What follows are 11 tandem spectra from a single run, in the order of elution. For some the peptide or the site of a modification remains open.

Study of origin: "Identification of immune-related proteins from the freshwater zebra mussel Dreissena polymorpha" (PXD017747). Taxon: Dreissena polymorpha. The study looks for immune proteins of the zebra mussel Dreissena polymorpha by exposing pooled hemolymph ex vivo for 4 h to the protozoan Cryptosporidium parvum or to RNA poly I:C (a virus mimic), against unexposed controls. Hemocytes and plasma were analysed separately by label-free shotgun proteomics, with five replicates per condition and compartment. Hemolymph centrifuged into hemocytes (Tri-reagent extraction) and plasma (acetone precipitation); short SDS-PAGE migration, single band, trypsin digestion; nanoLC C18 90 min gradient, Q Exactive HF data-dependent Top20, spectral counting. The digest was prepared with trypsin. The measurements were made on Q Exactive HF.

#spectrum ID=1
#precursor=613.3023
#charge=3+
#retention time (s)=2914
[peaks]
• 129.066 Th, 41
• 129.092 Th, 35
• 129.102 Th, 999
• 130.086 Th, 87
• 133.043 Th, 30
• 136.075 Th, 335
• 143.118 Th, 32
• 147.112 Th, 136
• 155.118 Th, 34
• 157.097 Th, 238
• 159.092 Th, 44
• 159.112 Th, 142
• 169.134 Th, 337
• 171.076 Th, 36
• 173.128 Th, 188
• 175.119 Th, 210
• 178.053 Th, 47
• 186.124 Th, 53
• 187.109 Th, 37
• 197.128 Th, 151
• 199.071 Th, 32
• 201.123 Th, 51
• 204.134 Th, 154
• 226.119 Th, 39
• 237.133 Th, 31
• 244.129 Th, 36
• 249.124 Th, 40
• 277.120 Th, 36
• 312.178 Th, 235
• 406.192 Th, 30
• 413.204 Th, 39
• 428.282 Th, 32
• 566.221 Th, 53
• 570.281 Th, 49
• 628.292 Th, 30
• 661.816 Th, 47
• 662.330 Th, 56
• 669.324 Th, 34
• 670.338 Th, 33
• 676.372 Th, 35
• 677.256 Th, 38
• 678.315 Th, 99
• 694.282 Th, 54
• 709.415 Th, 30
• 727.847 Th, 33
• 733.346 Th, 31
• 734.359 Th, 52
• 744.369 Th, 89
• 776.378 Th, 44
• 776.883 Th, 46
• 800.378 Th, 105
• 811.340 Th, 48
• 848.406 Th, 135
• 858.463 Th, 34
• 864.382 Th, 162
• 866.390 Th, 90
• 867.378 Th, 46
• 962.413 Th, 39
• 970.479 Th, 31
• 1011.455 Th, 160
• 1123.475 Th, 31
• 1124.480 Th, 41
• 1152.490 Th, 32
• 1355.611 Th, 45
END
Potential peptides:
#1 GVEPVTDKFGLQC(cam)SDGK selected as M+1 - 99%
Assignments: a2 = 129.102 | internal-PV-28 = 169.134 | b2 = 157.097 | internal-VT-28 = 173.128 | y8 = 864.382 | y9 = 1011.455 | y2 = 204.134 | internal-PV = 197.128 | y1 = 147.112 | y12^2 = 678.315 | y1-17 = 130.086 | y6 = 694.282 | y5 = 566.221 | y2-18 = 186.124 | internal-VT = 201.123 | y10^2 = 570.281 | y14^2+i = 776.883 | y12 = 1355.611 | y14^2 = 776.378 | internal-PVTD = 413.204 | y6-17 = 677.256 | y2-17 = 187.109 | internal-DK = 244.129 | y13^2 = 727.847 | Imm-C(cam) = 133.043 | y4 = 406.192

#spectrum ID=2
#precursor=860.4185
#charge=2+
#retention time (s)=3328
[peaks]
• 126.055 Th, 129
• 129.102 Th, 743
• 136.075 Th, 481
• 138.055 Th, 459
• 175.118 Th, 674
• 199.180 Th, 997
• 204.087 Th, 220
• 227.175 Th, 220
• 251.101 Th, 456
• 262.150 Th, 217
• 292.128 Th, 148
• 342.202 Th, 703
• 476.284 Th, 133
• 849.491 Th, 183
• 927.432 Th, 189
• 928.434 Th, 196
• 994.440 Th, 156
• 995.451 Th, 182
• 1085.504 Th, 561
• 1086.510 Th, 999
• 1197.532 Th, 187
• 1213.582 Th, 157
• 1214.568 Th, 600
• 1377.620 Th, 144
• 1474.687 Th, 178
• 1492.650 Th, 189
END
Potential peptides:
#1 LIDYQGTC(cam)QYTISR selected as M+2 - 95%
Assignments: y9+i = 1086.510 | a2 = 199.180 | b3 = 342.202 | y1 = 175.118 | y9 = 1085.504 | Imm-Y = 136.075 | b2 = 227.175 | y2 = 262.150 | y7+i = 928.434 | y7 = 927.432 | internal-YQ = 292.128 | y4 = 476.284

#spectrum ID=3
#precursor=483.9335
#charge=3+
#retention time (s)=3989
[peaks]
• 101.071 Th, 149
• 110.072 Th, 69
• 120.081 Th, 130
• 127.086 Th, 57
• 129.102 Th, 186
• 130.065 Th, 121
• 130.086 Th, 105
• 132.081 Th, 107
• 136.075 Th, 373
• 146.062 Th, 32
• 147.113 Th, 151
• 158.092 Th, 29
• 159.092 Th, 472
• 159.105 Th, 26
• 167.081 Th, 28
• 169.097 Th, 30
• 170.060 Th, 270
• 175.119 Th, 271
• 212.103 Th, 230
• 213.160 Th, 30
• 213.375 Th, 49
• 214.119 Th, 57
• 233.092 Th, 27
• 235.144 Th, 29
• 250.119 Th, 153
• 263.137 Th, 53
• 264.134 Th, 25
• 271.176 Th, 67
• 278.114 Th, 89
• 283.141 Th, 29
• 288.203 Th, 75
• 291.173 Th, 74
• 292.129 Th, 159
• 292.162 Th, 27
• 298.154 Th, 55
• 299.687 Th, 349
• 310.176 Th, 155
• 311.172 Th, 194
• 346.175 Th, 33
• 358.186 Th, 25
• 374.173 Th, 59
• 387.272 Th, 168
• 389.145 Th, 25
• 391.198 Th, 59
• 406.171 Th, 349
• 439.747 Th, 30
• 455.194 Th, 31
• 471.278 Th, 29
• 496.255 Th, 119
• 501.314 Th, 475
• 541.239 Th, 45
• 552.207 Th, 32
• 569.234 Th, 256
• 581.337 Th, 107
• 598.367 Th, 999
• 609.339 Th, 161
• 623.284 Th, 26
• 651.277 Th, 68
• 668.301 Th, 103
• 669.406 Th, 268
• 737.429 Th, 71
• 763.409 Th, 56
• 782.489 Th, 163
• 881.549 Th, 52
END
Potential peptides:
#1 NYQYVLAPNVIR - 99%
Assignments: y5 = 598.367 | y4 = 501.314 | Imm-Y = 136.075 | y5^2 = 299.687 | b3 = 406.171 | y1 = 175.119 | y6 = 669.406 | b4 = 569.234 | internal-PN = 212.103 | internal-PNV = 311.172 | y3 = 387.272 | y7 = 782.489 | internal-YQ = 292.129 | a2 = 250.119 | Imm-Q = 101.071 | y5-17 = 581.337 | b5 = 668.301 | b2 = 278.114 | y2 = 288.203 | y5-17^2 = 291.173 | b5-17 = 651.277 | y2-17 = 271.176 | internal-QYV = 391.198 | internal-NV = 214.119 | internal-YV = 263.137 | y8 = 881.549 | a4 = 541.239 | b4-17 = 552.207 | internal-YQY = 455.194 | internal-AP = 169.097 | internal-VL = 213.160 | y1-17 = 158.092 | internal-YV-28 = 235.144 | internal-APN = 283.141 | b3-17 = 389.145 | internal-YQ-28 = 264.134

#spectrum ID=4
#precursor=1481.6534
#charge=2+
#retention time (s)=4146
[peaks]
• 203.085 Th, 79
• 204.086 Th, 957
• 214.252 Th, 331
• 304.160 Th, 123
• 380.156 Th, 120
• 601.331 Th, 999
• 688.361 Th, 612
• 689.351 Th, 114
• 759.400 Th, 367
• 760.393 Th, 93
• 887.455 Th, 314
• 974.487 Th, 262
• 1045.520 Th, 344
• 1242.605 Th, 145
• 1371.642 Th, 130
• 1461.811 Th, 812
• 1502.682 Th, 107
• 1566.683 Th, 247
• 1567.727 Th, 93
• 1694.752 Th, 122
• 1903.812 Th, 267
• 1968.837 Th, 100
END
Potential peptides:
#1 AMEAGGQTTFC(cam)LQMENM(ox)ASQASPSIER selected as M+1 - 60%
#2 AMEAGGQTTFC(cam)LQM(ox)ENMASQASPSIER selected as M+1 - 30%
The fragments leave the site open.
Assignments (best match): y5 = 601.331 | y6 = 688.361 | y7 = 759.400 | y10 = 1045.520 | y8 = 887.455 | y9 = 974.487 | y14 = 1566.683 | y12-64 = 1242.605 | y13-64 = 1371.642 | y2 = 304.160 | y15 = 1694.752 | y14-64 = 1502.682 | b2 = 203.085

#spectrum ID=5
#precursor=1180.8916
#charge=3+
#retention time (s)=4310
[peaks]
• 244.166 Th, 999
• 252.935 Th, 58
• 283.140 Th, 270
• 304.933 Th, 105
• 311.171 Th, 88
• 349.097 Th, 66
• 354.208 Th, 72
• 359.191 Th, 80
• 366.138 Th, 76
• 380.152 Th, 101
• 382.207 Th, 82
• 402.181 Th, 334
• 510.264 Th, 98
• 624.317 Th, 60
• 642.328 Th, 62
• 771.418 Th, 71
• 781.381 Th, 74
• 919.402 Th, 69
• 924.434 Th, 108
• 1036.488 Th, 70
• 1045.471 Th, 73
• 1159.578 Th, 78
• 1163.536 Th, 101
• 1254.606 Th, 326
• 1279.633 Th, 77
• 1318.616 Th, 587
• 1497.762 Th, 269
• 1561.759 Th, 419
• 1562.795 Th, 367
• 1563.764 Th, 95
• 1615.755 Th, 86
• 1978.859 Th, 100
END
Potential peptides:
#1 LQC(cam)MGTEVEC(cam)KPIGC(cam)TIPANVQQGM(ox)TLFDPK selected as M+2 - 60%
#2 something unlisted - 40%
Assignments: y2 = 244.166 | y14 = 1561.759 | b3 = 402.181 | internal-PAN = 283.140 | y14-64 = 1497.762 | y8 = 924.434 | y10-17 = 1163.536 | internal-PANVQ = 510.264 | internal-PANV = 382.207 | y3 = 359.191 | y11 = 1279.633 | y14^2 = 781.381 | b8 = 919.402 | internal-C(cam)MG = 349.097 | internal-PIGC(cam)TI = 642.328

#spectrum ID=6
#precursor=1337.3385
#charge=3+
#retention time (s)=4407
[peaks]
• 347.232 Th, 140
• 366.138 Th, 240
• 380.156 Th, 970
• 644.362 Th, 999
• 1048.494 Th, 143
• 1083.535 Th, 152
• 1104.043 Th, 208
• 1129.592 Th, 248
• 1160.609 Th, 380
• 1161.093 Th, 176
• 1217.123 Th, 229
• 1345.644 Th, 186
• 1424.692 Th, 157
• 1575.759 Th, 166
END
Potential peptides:
#1 YVKDNSFTKPAGDRDN(deam)VANILIVMTDGQSNVPAETVK selected as M+2 - 30%
#2 YVKDNSFTKPAGDRDNVAN(deam)ILIVMTDGQSNVPAETVK selected as M+2 - 20%
#3 YVKDN(deam)SFTKPAGDRDNVANILIVMTDGQSNVPAETVK selected as M+2 - 10%
#4 something unlisted - 40%
Assignments (best match): y6 = 644.362 | y11 = 1129.592 | b22^2 = 1217.123 | b20^2 = 1104.043 | y13 = 1345.644 | y15 = 1575.759 | b9 = 1083.535 | y3 = 347.232

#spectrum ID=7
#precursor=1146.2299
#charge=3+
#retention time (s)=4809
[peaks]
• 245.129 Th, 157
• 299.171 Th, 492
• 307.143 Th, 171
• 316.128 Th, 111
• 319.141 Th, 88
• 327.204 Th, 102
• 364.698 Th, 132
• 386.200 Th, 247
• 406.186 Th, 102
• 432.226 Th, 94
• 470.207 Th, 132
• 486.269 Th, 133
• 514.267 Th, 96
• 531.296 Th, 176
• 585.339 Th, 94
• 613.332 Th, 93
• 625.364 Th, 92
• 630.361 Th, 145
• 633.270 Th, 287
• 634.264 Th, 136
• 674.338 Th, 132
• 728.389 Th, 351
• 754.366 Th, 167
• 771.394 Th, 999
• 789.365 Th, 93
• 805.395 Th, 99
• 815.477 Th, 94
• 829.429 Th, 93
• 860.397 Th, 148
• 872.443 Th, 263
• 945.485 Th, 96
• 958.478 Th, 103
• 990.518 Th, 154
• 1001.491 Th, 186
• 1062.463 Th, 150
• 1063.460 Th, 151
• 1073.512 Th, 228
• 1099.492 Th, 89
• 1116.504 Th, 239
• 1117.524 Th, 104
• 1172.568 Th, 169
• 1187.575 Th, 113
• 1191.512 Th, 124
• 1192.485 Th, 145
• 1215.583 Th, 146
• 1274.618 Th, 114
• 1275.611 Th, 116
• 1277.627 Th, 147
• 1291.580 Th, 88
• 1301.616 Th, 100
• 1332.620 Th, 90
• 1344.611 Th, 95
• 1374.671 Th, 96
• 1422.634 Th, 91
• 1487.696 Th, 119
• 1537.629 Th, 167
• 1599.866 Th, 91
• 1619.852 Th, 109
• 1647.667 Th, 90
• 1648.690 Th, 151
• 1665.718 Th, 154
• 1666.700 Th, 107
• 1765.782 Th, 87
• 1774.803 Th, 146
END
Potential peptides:
#1 VGFNLVGKPTSFC(cam)LVTGEWEVDETPPK(carb)C(cam)AR - 40%
#2 something unlisted - 60%
Assignments: y6 = 771.394 | y7 = 872.443 | y6^2 = 386.200 | y9 = 1116.504 | y8 = 1001.491 | b5 = 531.296 | y6-17 = 754.366 | y10 = 1215.583 | b6 = 630.361 | y5 = 674.338 | b23-17^2 = 1274.618 | b15 = 1619.852 | internal-NLV = 327.204 | y3 = 406.186 | b5-17 = 514.267 | b18-17^2 = 945.485 | y11 = 1344.611 | internal-GFNL = 432.226 | b8 = 815.477 | b6-17 = 613.332 | y9-17 = 1099.492 | internal-GFN = 319.141

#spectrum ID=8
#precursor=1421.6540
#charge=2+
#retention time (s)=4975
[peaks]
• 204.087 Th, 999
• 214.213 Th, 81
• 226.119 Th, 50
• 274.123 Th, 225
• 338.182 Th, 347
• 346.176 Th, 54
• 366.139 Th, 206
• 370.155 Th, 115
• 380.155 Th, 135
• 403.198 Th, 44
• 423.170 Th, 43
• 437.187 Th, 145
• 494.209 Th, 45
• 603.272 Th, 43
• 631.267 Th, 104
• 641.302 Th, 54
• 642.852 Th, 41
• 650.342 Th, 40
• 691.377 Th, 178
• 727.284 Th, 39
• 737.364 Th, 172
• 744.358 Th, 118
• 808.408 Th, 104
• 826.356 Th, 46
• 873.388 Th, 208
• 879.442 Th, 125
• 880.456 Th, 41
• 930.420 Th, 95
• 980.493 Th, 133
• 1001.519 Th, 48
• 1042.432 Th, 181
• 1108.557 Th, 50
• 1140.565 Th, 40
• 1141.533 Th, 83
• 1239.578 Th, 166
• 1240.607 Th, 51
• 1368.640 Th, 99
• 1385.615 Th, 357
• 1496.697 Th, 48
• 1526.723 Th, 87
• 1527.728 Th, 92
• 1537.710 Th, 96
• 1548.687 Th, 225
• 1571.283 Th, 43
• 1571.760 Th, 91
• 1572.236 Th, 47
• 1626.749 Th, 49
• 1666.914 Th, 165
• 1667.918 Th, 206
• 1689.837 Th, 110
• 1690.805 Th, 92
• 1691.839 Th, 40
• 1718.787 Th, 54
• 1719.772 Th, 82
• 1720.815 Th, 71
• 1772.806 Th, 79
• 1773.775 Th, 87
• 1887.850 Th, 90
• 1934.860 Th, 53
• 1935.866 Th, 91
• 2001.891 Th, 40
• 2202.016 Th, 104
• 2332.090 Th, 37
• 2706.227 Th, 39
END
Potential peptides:
#1 HGGFLEGPISEGIYPFVSEVNC(cam)DYR - 90%
Assignments: y11 = 1385.615 | y2 = 338.182 | y12 = 1548.687 | y8 = 1042.432 | y19 = 2202.016 | y16+i = 1935.866 | b6 = 641.302 | y14 = 1718.787 | y16 = 1934.860 | y6 = 826.356 | y5 = 727.284

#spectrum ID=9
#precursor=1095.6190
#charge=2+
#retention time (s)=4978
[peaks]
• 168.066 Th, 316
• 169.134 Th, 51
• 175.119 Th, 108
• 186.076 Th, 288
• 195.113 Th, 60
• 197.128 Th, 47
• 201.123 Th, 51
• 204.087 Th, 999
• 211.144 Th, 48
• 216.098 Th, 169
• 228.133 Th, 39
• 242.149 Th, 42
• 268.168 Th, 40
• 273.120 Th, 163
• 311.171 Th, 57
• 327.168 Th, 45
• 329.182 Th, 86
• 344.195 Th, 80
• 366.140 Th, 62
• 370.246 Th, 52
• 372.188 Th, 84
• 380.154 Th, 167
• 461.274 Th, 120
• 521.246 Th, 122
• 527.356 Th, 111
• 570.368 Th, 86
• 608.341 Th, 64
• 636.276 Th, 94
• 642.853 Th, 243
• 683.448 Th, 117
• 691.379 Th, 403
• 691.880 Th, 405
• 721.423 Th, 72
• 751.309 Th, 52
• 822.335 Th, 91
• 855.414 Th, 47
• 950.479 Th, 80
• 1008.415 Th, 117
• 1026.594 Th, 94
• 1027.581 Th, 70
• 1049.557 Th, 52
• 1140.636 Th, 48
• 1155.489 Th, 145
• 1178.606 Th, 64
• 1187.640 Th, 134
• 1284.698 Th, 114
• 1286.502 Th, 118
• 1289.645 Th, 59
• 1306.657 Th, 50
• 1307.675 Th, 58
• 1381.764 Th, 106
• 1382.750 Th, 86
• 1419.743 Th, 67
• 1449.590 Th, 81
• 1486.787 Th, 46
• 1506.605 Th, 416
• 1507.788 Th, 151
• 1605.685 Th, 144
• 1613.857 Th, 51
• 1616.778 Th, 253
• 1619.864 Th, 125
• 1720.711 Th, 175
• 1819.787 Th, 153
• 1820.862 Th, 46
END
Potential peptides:
#1 KLQSLISLQEVNDLFSQVK selected as M+1 - 90%
Assignments: y14 = 1619.864 | y4 = 461.274 | b6 = 683.448 | b5 = 570.368 | y8 = 950.479 | y6 = 721.423 | y12 = 1419.743 | y5 = 608.341 | y10 = 1178.606 | y11-17 = 1289.645 | b3 = 370.246 | y9 = 1049.557 | y11 = 1306.657

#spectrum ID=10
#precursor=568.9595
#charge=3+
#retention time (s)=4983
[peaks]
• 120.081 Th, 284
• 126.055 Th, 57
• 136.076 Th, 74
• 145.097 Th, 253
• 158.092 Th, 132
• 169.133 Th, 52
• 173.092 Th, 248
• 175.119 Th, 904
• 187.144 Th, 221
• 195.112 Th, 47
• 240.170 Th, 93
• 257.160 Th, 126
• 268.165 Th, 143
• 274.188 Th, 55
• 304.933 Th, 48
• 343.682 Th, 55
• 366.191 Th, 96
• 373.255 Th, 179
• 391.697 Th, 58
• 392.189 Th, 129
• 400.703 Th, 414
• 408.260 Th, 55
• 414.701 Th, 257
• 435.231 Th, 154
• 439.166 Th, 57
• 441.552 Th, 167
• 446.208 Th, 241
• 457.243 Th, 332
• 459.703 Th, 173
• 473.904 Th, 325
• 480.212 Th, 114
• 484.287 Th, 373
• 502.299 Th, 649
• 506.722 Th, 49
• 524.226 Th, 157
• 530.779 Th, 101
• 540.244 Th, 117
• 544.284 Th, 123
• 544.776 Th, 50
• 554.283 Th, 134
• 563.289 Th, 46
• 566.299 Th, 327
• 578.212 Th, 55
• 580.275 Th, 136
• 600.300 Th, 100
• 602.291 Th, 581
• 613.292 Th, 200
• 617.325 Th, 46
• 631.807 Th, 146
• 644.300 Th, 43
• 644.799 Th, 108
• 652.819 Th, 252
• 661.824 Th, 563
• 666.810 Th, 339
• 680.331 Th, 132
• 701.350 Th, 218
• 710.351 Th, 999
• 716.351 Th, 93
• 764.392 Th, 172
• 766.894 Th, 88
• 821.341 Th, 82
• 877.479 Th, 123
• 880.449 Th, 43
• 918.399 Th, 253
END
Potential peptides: no peptide assigned

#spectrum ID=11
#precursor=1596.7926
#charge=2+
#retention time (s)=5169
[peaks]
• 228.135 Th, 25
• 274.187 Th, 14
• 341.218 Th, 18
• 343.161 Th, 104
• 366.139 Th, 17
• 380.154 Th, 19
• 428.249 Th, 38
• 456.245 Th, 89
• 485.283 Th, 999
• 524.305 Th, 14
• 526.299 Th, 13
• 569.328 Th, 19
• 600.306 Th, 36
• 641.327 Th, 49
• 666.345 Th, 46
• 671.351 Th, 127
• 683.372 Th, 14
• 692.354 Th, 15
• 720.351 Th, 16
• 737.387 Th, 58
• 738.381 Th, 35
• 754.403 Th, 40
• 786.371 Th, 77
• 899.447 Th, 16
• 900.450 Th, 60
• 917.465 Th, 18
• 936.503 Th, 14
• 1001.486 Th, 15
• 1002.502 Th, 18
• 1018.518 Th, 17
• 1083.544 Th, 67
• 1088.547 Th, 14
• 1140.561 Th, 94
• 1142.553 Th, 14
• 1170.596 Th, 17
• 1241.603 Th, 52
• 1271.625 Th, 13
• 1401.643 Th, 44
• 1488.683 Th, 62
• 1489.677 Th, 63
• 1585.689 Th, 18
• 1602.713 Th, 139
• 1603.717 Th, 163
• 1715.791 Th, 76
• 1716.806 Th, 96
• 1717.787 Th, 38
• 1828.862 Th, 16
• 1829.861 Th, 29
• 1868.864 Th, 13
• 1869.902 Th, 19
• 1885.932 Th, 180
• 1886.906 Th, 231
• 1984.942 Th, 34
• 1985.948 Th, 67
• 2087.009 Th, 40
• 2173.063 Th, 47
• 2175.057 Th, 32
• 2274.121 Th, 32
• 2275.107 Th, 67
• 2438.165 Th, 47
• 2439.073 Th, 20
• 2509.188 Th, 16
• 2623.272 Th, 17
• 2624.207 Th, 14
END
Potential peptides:
#1 LDNLLNAYTSTVGLIN(deam)SC(cam)TGPSLDADPNVR selected as M+1 - 45%
#2 LDNLLNAYTSTVGLINSC(cam)TGPSLDADPNVR selected as M+2 - 45%
A deamidated peptide is hard to tell from a heavier isotope of the unmodified one.
Assignments (best match): y4 = 485.283 | y18 = 1886.906 | y15 = 1603.717 | y6 = 671.351 | b3 = 343.161 | y16 = 1716.806 | y11 = 1140.561 | b4 = 456.245 | y7 = 786.371 | y22 = 2275.107 | y10 = 1083.544 | y19 = 1985.948 | y14+i = 1489.677 | y14 = 1488.683 | b8-17 = 900.450 | b7-17 = 737.387 | y12 = 1241.603 | y23 = 2438.165 | b6-17 = 666.345 | y13 = 1401.643 | y20 = 2087.009 | b7 = 754.403 | a4 = 428.249 | y5 = 600.306 | y17 = 1829.861 | internal-NL = 228.135 | b5 = 569.328 | b8 = 917.465 | internal-NLL = 341.218 | y15-18 = 1585.689 | b9 = 1018.518 | y25 = 2623.272 | y8 = 899.447 | y24 = 2509.188 | b9-17 = 1001.486 | b6 = 683.372 | b10-17 = 1088.547 | y2 = 274.187 | y18-18 = 1868.864